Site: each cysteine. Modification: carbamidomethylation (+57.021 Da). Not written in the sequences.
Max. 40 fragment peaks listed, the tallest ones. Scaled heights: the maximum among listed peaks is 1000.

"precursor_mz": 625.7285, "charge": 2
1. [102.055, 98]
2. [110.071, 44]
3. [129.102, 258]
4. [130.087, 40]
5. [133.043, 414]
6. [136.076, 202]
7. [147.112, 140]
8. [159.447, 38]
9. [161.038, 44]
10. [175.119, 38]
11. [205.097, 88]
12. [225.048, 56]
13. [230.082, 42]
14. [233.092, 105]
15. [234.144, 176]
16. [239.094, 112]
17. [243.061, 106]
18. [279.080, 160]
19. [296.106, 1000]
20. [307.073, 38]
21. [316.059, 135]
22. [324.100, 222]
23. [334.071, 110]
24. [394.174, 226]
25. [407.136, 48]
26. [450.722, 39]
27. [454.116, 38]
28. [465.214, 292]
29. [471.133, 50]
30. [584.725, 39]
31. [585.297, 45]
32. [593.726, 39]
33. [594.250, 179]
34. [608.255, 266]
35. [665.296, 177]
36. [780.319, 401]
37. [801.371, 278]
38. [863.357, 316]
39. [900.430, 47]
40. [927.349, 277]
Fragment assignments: y1 +K 147.112, y2 +S 234.144, y3 +C 394.174, y4 +A 465.214, y5 +E 594.250, y6 +A 665.296, y7 +D 780.319, y8 +M(+15.99) 927.349, b2 +CY 324.100, b3 +M(+15.99) 471.133, y1-H2O 129.102, y1-NH3 130.087, y8-CH4SO 863.357, b3-CH4SO 407.136, a1 133.043, a2 296.106, prec-CH4SO++ 593.726, imm E 102.055, imm Y 136.076
Leading candidate: CYM(+15.99)DAEACSK, 0.99
PTMs: oxidation on M3; Molecular formula: C48H75N13O20S3; Mass error: +0.9 ppm; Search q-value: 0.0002; Protein's organism: Homo sapiens; Neutral mass: 1249.442 Da; Order taken from the database: C1-Y2

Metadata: Organism of origin: Homo sapiens. The protease used was trypsin. Measurements were performed with Q Exactive as the instrument. The software merged each recognised isotope cluster into one peak at charge 1.